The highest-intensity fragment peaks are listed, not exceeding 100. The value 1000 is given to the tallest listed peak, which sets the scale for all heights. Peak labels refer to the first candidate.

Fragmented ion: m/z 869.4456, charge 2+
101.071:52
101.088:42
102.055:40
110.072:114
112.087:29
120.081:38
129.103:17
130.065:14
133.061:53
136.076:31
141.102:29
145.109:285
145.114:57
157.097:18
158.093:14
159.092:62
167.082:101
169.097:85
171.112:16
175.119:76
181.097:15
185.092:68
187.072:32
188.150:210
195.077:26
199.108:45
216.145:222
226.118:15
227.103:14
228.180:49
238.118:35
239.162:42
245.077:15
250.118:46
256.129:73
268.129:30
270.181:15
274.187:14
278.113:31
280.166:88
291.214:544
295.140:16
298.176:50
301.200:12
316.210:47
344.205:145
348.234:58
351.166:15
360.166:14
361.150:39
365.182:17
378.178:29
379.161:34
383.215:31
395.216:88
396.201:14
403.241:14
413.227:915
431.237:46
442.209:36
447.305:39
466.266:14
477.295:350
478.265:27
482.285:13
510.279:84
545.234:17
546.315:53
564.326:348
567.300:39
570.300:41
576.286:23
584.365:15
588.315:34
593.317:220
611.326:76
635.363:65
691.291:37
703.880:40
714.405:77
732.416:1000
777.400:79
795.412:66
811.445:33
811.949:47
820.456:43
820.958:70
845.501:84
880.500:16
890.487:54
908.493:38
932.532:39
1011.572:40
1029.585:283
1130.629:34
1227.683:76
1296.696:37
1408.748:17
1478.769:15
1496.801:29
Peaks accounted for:
* 101.071 = Imm-Q
* 141.102 = int PA-CO
* 145.109 = tag ion
* 157.097 = int PS-CO
* 159.092 = Imm-W
* 167.082 = int PS-H2O
* 169.097 = int PA
* 171.112 = int PT-CO
* 181.097 = int PT-H2O
* 185.092 = int PS
* 188.150 = a(1)
* 199.108 = int PT
* 216.145 = b(1)
* 238.118 = int PAS-H2O
* 256.129 = int PAS
* 274.187 = y(1)-NH3
* 280.166 = int PSL-H2O
* 291.214 = y(1)
* 298.176 = int PSL
* 316.210 = a(2)
* 344.205 = b(2)
* 413.227 = b(3)-H3PO4
* 442.209 = int PASW
* 466.266 = int PSLPA
* 477.295 = y(2)
* 510.279 = b(4)-H3PO4
* 546.315 = y(3)-H2O
* 564.326 = y(3)
* 611.326 = b(5)-H3PO4
* 635.363 = y(4)
* 691.291 = b(5)-H2O
* 714.405 = y(5)-H2O
* 732.416 = y(5)
* 795.412 = b(7)-H3PO4
* 820.456 = prec-H3PO4^2
* 820.958 = prec-H3PO4^2 M+1
* 845.501 = y(6)
* 908.493 = b(8)-H3PO4
* 932.532 = y(7)
* 1011.572 = y(8)-H2O
* 1029.585 = y(8)
* 1130.629 = y(9)
* 1227.683 = y(10)
* 1296.696 = y(11)-H3PO4
Peptide matches: {"[iTRAQ4plex]-AQS[Phospho]PTPSLPASWK[iTRAQ4plex]": "almost certain, 99%"}
PTMs: an iTRAQ 4-plex tag on the N-terminus, phosphorylation on S3 and an iTRAQ 4-plex tag on K13
Chemical formula: C70[13C]6H121N18[15N]2O24P
Calculated mass: 1736.8742 Da
Matched intensity: 75%
Bond coverage: 12 of 12
Protein match: Synaptopodin-2 (Synpo2, Q91YE8)
Position in protein: 893-905
Measured neutral mass: 1736.877 Da

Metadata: The biological source of the sample is Mus musculus. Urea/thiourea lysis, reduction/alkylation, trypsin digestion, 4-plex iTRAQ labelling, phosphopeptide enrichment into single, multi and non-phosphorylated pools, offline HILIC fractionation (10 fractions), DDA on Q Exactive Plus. The sample: material: primary astrocytes; extract: singly phosphorylated peptides; fraction: 2. Cleaved with trypsin.